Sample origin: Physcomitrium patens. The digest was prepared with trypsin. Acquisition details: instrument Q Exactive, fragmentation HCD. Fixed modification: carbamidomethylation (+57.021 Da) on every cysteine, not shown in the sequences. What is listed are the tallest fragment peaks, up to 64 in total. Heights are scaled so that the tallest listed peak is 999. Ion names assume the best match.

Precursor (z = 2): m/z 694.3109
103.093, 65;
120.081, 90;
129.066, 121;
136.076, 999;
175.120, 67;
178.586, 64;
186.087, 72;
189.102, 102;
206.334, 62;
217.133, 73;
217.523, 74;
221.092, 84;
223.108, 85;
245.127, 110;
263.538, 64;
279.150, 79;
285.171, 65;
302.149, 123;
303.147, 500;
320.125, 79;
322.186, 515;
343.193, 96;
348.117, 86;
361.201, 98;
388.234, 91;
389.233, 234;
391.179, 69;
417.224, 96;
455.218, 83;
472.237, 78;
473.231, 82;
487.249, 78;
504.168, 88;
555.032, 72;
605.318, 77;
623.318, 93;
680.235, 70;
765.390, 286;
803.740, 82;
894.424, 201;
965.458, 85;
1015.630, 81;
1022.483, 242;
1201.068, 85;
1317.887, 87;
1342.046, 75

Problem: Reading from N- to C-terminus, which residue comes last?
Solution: Arginine, written R.

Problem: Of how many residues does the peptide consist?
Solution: 13 residues long.

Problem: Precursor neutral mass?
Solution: Result 1386.607 Da; calc: (m/z − 1.00728) × 2.

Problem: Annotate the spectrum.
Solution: 175.12 [y1 +R], 322.19 [y2 +F], 623.32 [y5 +SVD], 765.39 [y7 +AA], 894.42 [y8 +E], 965.46 [y9 +A], 1022.48 [y10 +G], 348.12 [b3-H2O], 129.07 [internal GA], 221.09 [internal YG], 120.08 [F immonium], 136.08 [Y immonium]

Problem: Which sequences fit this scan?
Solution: DSYGAEAASVDFR (0.99)

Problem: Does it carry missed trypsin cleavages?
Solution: None.

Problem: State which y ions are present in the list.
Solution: y1, y2, y5, y7, y8, y9 and y10.

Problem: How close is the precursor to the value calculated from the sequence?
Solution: Compared with the calculated m/z (694.3099), the error amounts to +1.5 ppm.

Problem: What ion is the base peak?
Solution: The peak at m/z 136.076 is assigned to Y immonium, which represents the immonium ion of tyrosine.